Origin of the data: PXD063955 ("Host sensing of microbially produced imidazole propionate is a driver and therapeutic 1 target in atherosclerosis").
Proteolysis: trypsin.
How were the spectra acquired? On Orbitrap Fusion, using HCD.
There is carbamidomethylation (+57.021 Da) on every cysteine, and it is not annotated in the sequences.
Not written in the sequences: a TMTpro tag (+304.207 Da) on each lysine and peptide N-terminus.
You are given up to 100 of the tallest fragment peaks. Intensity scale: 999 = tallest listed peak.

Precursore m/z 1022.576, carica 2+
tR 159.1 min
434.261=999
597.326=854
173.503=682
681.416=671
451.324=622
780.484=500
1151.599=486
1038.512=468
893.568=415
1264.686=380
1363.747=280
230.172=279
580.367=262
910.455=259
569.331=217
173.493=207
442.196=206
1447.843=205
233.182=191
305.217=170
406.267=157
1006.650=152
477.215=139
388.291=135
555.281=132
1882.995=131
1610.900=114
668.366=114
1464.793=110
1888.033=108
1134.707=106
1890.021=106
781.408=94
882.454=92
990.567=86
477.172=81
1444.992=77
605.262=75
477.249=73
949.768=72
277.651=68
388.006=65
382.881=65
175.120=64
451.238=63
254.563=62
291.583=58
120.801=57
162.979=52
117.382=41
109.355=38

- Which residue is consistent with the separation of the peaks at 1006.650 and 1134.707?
  The gap comes to 128.057. The residue that fits is glutamine (Q), residue mass 128.059.

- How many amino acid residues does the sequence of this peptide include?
  It contains 12 residues.

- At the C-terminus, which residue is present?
  K (lysine).

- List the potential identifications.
  EYPSEQIIVTEK
Confidence in the match: 0.99

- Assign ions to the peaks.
  - 434.261: b_1
- 597.326: b_2
- 681.416: y_3
- 451.324: y_1
- 780.484: y_4
- 1151.599: b_7
- 1038.512: b_6
- 893.568: y_5
- 1264.686: b_8
- 1363.747: b_9
- 580.367: y_2
- 910.455: b_5
- 569.331: a_2
- 442.196: internal-PSEQ
- 1447.843: y_10
- 305.217: cleaved tag
- 406.267: a_1
- 1006.650: y_6
- 555.281: internal-PSEQI
- 1610.900: y_11
- 668.366: internal-PSEQII
- 1464.793: b_10
- 1134.707: y_7
- 781.408: b_4
- 882.454: a_5

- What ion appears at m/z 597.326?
  The peak at m/z 597.326 is b_2: the first 2 residues (EY), charge 1+.